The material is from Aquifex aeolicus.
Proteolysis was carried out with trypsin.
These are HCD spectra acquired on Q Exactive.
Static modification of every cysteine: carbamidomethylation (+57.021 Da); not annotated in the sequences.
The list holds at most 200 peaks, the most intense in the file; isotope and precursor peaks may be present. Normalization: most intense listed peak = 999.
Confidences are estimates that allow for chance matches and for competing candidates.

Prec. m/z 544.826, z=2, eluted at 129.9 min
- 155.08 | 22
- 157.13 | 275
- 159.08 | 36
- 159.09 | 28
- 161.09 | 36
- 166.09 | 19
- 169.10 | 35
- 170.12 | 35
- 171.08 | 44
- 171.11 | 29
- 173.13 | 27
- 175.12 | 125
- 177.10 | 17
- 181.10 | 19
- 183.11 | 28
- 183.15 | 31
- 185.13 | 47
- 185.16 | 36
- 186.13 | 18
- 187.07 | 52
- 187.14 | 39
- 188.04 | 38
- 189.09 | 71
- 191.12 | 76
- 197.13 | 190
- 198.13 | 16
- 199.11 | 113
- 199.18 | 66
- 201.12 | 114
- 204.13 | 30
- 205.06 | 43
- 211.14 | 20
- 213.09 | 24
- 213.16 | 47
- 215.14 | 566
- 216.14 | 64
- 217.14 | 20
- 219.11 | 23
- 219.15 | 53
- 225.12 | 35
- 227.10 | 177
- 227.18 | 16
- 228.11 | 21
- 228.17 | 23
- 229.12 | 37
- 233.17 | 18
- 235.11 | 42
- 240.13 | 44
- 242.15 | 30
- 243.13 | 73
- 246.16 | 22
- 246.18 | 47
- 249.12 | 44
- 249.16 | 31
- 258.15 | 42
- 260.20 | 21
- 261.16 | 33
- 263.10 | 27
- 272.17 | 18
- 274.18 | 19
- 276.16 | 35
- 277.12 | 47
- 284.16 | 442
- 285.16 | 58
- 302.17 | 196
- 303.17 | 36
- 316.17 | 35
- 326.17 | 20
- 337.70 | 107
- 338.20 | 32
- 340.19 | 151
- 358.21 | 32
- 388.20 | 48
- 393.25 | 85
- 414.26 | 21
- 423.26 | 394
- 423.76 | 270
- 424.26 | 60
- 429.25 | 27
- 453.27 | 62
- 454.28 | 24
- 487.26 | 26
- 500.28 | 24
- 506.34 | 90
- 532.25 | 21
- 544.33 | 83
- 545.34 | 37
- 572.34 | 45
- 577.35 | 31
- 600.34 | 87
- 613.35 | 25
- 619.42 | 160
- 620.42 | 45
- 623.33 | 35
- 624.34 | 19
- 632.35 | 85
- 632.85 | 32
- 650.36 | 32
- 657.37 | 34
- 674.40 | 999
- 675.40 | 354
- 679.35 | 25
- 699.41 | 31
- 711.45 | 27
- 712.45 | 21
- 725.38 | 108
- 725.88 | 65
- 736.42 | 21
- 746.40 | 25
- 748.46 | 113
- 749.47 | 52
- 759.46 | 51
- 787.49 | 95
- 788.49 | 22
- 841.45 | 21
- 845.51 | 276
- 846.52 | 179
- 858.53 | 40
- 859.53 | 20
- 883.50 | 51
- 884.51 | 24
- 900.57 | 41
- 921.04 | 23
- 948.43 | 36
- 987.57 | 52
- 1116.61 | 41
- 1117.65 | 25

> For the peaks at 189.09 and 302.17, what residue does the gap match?
The interval measures 113.08 and matches leucine or isoleucine (L/I), residue mass 113.08.

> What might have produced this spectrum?
TSLIPAFLAR (confident)

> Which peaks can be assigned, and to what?
175.12 -> y1; 246.16 -> y2; 577.35 -> y5; 674.40 -> y6; 337.70 -> y6^2; 787.49 -> y7; 900.57 -> y8; 189.09 -> b2; 302.17 -> b3; 657.37 -> y6-NH3; 171.08 -> b2-H2O; 284.16 -> b3-H2O; 161.09 -> a2; 274.18 -> a3; 316.17 -> internal PAF; 429.25 -> internal IPAF; 285.16 -> b3-H2O+i; 303.17 -> b3+i; 338.20 -> y6^2+i; 675.40 -> y6+i; 788.49 -> y7+i

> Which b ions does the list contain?
b2 and b3.